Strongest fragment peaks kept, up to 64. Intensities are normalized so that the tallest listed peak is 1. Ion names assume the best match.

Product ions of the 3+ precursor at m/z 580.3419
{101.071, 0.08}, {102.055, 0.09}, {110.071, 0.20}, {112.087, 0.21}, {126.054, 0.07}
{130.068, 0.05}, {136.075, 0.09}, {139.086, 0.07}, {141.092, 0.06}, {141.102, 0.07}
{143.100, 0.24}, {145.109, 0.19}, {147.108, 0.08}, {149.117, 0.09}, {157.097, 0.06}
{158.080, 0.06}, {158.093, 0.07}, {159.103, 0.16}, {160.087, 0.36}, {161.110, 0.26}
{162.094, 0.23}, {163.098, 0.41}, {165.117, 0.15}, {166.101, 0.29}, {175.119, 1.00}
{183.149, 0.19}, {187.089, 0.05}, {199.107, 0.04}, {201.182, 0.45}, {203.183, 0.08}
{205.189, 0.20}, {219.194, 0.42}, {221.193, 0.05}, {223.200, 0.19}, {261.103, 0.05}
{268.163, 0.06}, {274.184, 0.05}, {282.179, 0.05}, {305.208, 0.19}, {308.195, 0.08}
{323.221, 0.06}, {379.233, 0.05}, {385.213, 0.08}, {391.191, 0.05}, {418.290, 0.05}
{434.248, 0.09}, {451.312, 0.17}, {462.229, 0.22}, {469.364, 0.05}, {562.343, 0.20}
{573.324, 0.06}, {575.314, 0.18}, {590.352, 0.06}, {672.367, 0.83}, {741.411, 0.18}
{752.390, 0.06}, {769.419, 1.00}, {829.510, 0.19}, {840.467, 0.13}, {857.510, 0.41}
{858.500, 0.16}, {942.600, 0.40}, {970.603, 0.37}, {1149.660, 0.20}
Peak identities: 175.119 y1 +R, 391.191 y3 +SE, 462.229 y4 +A, 575.314 y5 +I, 672.367 y6 +P, 769.419 y7 +P, 385.213 y7(2+), 1149.660 y11, 590.352 b2 +[+304.2054]-ER, 857.510 b5 +PAV, 970.603 b6 +I, 158.093 y1-NH3, 752.390 y7-NH3, 573.324 b2-NH3, 942.600 a6, 268.163 int(PAV), 282.179 int(PIA), 308.195 int(IPP), 379.233 int(PPIA), 102.055 immonium E, 112.087 immonium R-NH3
Rank 1: [+304.2054]-ERPAVIPPIASER
Certainty: 99%
Modifications: an iTRAQ 8-plex tag on the N-terminus; Formula: C70[13C]7H131N22[15N]O22; Calculated monoisotopic mass: 1738.0044 Da; Precursor mass error: -0.3 ppm; Bond coverage: 8 of 12; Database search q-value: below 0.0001; Source protein: Coiled-coil domain containing 92 (A0A3Q1EDI5); Protein positions: 246-258; Taxon: Acanthochromis polyacanthus

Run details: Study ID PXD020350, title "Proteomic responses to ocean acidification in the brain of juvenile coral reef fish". The origin of the sample is Acanthochromis polyacanthus. Sample conditions: material: whole brain; time: juvenile, 5 weeks old; extract: protein, tryptic peptides, SCX fractionated; mixed channels: control and elevated CO2 (short-term, long-term, inter-generational) for sensitive and tolerant parental phenotypes. The proteins had been digested by trypsin. Recorded on Q Exactive HF.